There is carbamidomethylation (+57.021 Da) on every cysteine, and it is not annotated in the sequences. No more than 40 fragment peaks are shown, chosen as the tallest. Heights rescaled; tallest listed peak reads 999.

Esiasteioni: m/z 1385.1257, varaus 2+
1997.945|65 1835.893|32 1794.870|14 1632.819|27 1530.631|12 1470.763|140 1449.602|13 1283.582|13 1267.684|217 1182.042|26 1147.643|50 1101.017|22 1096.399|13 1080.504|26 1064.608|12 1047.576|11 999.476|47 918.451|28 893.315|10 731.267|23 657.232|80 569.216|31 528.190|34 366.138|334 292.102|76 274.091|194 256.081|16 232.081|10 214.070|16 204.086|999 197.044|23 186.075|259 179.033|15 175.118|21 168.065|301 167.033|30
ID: no reliable match
Precursor neutral mass: 2768.237 Da

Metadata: Tissue samples come in paired C and N pieces from nine donors (G2–G10), possibly cancer and adjacent normal tissue. Plasma and RB samples were processed in triplicate with additional pretreatment variants (SMSC, RPR). The peptides come from proteins digested with trypsin. Fragmentation technique: HCD.